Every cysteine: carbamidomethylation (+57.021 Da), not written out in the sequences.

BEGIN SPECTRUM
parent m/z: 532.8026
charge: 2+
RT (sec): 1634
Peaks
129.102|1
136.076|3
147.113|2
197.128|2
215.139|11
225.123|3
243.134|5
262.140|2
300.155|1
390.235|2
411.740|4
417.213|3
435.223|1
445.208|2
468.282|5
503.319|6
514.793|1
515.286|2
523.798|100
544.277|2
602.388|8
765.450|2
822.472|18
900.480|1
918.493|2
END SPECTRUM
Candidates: {"ELGYVLKDK": "confident, 99%"}
Modified residues: none
Calculated mass: 1063.5914 Da
Mass error: -0.7 ppm
Explained intensity: 95%
Identified fragments: {"523.80": "precursor-H2O^2+", "822.47": "y7", "215.14": "a2", "602.39": "y5", "503.32": "y4", "468.28": "y8^2+", "243.13": "b2", "411.74": "y7^2+", "225.12": "b2-H2O", "136.08": "Y immonium", "390.24": "y3", "147.11": "y1", "445.21": "b4-H2O", "262.14": "y2", "765.45": "y6", "544.28": "b5-H2O", "918.49": "b8", "900.48": "b8-H2O", "300.16": "b3", "129.10": "y1-H2O"}

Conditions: Sample details: run type: standard. Ion dissociation was performed by HCD. The peptides are synthetic standards.